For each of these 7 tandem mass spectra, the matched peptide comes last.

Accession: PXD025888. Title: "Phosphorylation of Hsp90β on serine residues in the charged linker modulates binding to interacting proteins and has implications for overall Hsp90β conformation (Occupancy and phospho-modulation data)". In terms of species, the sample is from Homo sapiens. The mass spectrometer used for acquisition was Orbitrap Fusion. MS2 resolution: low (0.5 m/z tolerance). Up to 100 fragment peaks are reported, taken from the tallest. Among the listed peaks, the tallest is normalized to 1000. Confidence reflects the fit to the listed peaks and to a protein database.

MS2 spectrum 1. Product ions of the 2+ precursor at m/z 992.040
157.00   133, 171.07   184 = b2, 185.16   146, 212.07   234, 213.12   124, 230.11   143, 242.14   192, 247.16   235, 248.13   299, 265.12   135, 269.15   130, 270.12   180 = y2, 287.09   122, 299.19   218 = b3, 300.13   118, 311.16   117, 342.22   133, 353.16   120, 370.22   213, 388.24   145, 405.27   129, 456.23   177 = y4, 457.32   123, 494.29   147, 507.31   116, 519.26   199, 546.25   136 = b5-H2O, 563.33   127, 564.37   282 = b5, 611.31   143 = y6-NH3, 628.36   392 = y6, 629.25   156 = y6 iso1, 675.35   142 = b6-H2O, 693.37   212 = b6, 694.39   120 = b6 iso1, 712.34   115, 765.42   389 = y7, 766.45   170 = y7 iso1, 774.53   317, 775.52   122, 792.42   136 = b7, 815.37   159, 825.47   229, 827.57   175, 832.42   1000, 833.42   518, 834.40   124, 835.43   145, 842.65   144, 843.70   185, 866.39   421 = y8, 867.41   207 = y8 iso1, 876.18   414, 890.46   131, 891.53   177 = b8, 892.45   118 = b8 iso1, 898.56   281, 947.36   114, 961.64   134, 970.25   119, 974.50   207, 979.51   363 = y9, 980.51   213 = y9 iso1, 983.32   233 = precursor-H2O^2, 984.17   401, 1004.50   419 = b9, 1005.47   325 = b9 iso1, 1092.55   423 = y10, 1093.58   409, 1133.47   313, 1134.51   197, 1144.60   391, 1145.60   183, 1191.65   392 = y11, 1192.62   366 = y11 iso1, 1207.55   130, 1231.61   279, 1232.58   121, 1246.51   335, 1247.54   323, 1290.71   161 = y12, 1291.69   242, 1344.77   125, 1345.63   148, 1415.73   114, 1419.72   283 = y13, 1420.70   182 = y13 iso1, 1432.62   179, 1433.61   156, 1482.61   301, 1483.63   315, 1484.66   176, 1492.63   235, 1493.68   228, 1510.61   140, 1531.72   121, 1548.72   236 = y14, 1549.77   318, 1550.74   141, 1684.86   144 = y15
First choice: GLQK(+8)EEVVLLTHGDSVDK(+8)
Confidence: 99%
Precursor neutral mass: 1982.065 Da

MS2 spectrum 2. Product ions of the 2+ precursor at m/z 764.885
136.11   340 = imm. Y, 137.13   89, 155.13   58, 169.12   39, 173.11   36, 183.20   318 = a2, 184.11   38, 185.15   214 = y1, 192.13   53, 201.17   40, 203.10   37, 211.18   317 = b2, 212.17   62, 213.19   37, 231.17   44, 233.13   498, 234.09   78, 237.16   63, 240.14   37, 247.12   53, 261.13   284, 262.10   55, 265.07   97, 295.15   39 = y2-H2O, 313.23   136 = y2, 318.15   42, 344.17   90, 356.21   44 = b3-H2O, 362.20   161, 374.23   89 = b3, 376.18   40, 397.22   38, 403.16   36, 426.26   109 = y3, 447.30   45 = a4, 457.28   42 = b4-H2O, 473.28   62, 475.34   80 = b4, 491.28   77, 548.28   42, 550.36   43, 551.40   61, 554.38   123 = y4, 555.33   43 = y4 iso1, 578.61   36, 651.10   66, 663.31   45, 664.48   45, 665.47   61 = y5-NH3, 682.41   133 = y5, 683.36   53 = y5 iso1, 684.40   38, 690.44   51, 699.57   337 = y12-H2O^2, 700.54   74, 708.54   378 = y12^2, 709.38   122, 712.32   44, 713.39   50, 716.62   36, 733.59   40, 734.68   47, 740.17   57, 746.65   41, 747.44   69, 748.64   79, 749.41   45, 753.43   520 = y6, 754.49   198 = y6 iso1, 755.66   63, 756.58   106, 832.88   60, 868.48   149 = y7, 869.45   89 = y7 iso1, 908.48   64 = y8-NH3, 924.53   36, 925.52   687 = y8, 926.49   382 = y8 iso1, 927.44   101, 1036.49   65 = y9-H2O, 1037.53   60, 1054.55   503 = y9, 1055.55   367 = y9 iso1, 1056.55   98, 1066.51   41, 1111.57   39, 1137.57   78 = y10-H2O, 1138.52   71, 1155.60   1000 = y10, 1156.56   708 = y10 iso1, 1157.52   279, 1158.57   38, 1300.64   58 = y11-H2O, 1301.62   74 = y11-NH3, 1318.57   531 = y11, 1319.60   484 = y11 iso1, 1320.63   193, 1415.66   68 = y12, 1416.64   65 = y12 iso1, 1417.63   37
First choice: LPYTEGDAQQLQR(+10)
Confidence: 99%
Precursor neutral mass: 1527.755 Da

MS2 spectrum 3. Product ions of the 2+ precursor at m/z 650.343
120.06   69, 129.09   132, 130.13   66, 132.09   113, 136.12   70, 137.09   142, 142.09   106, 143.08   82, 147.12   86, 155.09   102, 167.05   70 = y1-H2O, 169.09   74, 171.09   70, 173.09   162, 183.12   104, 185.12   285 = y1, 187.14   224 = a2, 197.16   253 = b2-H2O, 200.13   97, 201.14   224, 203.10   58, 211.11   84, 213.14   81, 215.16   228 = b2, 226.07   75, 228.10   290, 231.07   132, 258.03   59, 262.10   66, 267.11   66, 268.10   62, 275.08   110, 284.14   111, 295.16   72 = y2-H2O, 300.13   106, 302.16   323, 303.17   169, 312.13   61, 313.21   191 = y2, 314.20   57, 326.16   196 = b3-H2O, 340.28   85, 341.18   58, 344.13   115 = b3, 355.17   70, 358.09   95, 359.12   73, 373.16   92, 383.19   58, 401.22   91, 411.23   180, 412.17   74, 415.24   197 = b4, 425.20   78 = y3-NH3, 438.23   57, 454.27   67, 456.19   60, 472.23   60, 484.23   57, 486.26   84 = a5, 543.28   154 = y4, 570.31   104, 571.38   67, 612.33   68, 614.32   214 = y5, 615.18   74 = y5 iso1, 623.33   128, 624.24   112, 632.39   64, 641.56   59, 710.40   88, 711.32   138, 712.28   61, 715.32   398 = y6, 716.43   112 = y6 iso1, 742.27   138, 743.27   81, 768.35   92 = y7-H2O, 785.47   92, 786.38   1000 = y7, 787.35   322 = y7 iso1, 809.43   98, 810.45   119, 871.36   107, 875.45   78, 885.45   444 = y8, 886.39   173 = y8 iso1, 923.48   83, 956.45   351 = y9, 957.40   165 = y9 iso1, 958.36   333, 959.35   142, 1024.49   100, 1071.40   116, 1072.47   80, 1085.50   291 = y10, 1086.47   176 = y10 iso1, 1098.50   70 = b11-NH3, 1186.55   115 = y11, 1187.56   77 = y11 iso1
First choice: ITEAVATATEQR(+10)
Confidence: 99%
Precursor neutral mass: 1298.671 Da

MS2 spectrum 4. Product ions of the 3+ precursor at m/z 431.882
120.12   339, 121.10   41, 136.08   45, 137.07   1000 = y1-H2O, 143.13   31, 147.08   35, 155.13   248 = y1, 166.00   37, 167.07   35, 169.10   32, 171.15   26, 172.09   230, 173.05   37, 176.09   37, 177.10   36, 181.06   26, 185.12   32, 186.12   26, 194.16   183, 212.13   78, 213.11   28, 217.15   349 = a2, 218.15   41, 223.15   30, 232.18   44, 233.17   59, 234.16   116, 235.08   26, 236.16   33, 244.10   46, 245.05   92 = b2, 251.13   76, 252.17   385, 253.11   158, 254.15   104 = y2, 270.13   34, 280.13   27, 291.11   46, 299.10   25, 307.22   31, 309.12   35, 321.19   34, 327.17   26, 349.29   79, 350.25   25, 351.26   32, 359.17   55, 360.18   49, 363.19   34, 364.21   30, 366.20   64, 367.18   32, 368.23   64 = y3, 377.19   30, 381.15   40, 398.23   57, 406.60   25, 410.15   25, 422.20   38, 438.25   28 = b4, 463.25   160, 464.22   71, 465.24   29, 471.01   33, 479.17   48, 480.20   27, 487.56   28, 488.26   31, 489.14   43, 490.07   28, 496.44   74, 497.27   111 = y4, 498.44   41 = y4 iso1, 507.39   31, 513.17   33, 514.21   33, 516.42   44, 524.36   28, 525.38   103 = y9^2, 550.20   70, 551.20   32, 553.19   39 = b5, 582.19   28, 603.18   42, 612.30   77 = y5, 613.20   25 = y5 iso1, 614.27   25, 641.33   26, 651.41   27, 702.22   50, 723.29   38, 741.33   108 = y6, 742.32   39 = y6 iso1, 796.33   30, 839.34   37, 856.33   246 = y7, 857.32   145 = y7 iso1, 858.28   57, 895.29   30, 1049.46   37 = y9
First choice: MLGK(+8)DEDENVK(+8)
Confidence: 99%
Precursor neutral mass: 1292.624 Da

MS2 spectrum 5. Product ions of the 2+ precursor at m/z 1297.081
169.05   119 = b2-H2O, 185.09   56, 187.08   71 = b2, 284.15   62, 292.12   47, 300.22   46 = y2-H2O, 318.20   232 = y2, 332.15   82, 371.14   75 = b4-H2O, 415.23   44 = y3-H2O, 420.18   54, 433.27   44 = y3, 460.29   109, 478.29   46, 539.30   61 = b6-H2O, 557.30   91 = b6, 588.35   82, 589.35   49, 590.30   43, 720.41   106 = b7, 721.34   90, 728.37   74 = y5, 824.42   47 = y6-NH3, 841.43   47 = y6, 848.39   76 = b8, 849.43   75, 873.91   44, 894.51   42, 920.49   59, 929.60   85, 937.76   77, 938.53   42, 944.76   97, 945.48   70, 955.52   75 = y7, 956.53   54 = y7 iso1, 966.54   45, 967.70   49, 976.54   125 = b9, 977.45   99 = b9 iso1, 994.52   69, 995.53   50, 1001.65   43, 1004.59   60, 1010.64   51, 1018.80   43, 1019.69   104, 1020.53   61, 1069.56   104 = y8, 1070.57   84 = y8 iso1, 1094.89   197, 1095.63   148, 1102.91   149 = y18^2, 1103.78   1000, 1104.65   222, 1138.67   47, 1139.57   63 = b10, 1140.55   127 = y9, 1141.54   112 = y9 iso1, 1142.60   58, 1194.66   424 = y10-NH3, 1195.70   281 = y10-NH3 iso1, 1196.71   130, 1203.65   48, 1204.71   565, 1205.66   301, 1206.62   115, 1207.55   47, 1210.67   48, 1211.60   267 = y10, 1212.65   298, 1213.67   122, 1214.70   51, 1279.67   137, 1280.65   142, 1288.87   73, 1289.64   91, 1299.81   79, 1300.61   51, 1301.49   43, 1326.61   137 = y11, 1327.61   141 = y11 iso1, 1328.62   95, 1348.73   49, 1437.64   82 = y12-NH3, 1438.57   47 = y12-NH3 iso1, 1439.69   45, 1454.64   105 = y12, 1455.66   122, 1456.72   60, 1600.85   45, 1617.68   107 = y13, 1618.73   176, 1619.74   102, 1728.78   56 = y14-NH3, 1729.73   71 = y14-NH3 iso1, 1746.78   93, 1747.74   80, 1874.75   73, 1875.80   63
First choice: GESDPAYQQYQDAANNLR(+10)EDYK(+8)
Confidence: 99%
Precursor neutral mass: 2592.147 Da

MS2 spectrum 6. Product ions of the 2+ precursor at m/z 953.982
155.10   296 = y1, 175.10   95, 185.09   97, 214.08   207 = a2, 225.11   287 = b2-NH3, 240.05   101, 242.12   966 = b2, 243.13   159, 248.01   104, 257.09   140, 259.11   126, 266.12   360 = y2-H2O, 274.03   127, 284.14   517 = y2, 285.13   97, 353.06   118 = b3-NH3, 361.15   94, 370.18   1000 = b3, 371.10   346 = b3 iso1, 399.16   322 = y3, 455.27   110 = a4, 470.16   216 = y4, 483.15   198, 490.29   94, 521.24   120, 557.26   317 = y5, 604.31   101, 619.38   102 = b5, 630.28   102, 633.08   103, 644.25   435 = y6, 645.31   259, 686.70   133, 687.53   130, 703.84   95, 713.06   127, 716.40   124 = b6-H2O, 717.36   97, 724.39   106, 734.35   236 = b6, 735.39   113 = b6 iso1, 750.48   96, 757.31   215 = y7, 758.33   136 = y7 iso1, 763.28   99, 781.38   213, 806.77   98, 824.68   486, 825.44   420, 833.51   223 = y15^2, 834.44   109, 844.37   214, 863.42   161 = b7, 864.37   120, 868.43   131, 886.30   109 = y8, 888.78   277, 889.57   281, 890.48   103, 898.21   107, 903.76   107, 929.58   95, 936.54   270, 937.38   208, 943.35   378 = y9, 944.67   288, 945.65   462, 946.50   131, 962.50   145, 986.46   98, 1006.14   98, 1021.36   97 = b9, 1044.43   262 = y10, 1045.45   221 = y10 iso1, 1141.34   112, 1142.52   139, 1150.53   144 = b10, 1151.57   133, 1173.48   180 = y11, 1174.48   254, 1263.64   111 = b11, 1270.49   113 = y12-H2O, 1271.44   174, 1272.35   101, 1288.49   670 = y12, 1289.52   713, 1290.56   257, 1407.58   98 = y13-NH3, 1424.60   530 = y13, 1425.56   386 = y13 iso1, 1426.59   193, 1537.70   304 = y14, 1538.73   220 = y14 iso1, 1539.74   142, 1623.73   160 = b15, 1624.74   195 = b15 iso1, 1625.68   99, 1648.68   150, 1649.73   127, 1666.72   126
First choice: LQQLK(+8)DETGELSSADEK(+8)
Confidence: 99%
Precursor neutral mass: 1905.949 Da

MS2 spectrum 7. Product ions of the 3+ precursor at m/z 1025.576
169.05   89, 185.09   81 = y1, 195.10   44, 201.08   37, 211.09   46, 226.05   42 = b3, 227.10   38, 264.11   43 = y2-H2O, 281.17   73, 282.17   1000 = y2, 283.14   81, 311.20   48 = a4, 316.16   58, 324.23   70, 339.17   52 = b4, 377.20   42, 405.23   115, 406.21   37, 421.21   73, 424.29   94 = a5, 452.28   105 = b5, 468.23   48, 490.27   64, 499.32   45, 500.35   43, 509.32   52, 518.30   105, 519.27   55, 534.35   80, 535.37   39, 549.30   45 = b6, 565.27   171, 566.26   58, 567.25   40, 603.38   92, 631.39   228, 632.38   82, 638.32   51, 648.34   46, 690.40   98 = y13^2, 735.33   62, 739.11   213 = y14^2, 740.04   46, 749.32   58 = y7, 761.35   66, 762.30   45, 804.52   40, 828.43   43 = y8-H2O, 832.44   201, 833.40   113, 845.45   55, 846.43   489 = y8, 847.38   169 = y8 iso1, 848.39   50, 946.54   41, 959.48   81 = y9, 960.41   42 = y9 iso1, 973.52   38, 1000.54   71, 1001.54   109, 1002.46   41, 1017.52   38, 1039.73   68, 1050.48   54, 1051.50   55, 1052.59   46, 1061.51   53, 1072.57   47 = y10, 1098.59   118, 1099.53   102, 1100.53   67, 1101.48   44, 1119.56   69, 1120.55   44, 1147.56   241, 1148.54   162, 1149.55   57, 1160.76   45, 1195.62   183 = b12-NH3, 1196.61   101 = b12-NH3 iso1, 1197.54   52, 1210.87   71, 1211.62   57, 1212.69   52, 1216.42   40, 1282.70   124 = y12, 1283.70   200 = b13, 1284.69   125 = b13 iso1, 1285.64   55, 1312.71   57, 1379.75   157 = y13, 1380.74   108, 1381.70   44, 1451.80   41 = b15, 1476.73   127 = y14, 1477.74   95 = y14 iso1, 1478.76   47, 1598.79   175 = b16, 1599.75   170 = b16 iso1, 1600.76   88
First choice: GPALLPPPPQMLAPAFPPPLLLPPPTGDPR(+10)
Confidence: 99%
Precursor neutral mass: 3073.706 Da